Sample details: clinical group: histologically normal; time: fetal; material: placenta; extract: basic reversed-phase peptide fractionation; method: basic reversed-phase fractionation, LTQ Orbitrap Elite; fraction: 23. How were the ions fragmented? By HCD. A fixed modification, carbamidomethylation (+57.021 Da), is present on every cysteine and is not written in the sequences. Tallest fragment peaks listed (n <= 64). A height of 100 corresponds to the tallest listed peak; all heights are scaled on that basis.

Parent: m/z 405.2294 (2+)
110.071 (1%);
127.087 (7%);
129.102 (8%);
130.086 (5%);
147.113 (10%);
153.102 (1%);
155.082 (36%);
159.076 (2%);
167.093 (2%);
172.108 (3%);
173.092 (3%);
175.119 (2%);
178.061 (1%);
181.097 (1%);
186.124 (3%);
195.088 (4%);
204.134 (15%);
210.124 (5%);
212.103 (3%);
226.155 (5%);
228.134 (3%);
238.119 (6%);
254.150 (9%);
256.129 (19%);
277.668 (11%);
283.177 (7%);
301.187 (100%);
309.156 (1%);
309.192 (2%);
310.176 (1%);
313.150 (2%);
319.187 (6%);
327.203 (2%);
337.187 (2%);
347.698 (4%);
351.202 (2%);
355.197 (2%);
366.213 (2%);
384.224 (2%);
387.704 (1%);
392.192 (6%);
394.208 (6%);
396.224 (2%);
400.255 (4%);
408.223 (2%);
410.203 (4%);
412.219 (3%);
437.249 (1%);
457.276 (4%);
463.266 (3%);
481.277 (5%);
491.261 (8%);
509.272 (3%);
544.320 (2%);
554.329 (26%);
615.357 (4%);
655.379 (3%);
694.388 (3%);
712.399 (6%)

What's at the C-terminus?
K = lysine.

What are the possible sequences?
PGTPGVPGK - firm

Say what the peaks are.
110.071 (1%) none;
127.087 (7%) a2;
129.102 (8%) y1-H2O;
130.086 (5%) y1-NH3;
147.113 (10%) y1;
153.102 (1%) none;
155.082 (36%) b2;
159.076 (2%) internal-GT;
167.093 (2%) none;
172.108 (3%) none;
173.092 (3%) none;
175.119 (2%) none;
178.061 (1%) none;
181.097 (1%) none;
186.124 (3%) y2-H2O;
195.088 (4%) none;
204.134 (15%) y2;
210.124 (5%) none;
212.103 (3%) none;
226.155 (5%) none;
228.134 (3%) a3;
238.119 (6%) b3-H2O;
254.150 (9%) internal-PGV;
256.129 (19%) b3;
277.668 (11%) y6++;
283.177 (7%) y3-H2O;
301.187 (100%) y3;
309.156 (1%) none;
309.192 (2%) none;
310.176 (1%) none;
313.150 (2%) internal-GTPG;
319.187 (6%) y7-H2O++;
327.203 (2%) none;
337.187 (2%) none;
347.698 (4%) y8-H2O++;
351.202 (2%) internal-PGVP;
355.197 (2%) internal-TPGV;
366.213 (2%) none;
384.224 (2%) none;
387.704 (1%) none;
392.192 (6%) b5-H2O;
394.208 (6%) none;
396.224 (2%) parent-H2O++;
400.255 (4%) y4;
408.223 (2%) internal-PGVPG;
410.203 (4%) b5;
412.219 (3%) none;
437.249 (1%) none;
457.276 (4%) y5;
463.266 (3%) none;
481.277 (5%) a6;
491.261 (8%) b6-H2O;
509.272 (3%) b6;
544.320 (2%) none;
554.329 (26%) y6;
615.357 (4%) none;
655.379 (3%) y7;
694.388 (3%) y8-H2O;
712.399 (6%) y8

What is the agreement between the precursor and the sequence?
That is an error of -0.1 ppm, since the calculated m/z is 405.2294.